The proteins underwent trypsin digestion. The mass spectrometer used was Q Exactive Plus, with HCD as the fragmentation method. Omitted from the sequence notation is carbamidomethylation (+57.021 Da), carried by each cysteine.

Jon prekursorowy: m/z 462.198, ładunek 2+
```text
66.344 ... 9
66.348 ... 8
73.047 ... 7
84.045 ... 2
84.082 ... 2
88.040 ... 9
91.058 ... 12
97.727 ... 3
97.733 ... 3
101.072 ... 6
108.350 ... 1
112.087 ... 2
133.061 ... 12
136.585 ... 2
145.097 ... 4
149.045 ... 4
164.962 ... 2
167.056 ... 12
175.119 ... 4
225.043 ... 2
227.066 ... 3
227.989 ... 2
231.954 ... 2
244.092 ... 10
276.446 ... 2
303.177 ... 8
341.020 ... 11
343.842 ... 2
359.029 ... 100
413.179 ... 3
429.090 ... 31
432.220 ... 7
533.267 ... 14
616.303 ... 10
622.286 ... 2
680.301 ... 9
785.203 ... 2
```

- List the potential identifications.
  DQM[Oxidation]TEQR (confidence 99%)

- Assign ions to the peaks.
  175.119 (y1+); 303.177 (y2+); 432.220 (y3+); 533.267 (y4+); 680.301 (y5+); 244.092 (b2+); 616.303 (y5-CH4SO+); 227.066 (b2-NH3+); 88.040 (a1+); 84.045 (imm E-H2O); 101.072 (imm Q); 112.087 (imm R-NH3)

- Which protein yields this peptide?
  Inositol 1,4,5-trisphosphate-gated calcium channel ITPR1 (Itpr1, P11881), residues 2720 to 2726.

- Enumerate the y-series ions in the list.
  y1, y2, y3, y4 and y5.

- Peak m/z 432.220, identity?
  What appears at m/z 432.220 is y3+, namely the last 3 residues (EQR), charge 1+.

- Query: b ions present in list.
  b2.